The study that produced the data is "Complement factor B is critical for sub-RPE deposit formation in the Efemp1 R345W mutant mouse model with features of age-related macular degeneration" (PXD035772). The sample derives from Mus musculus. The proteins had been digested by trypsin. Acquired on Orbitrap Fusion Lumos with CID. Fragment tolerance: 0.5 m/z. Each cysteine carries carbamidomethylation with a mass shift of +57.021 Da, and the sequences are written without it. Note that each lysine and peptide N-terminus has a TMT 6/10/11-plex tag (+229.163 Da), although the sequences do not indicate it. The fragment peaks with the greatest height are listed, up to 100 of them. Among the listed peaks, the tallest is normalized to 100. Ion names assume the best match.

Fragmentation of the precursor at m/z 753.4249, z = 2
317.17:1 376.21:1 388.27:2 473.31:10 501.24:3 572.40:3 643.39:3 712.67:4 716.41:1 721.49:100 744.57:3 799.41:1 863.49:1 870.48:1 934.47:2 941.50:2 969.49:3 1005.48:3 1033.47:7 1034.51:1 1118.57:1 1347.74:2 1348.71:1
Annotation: 317.17 b1+, 376.21 y1+, 388.27 b2+, 473.31 y2+ or a3+, 501.24 b3+, 572.40 b4+, 643.39 b5+, 716.41 y4+, 744.57 prec-H2O++, 1033.47 b8+, 1034.51 b8+ iso1
ID: SAIAAM[Oxidation]NEPK
Estimated probability: 99%
Formula: C59[13C]8H114N14[15N]2O20S
Mass error: +1.8 ppm
Cleavages seen: 8 of 9
Protein match: Heterochromatin protein 1-binding protein 3 (Hp1bp3, Q3TEA8)
Protein positions: 348-357
Observed mass: 1504.835 Da
Stretches of unproven order: N7-E8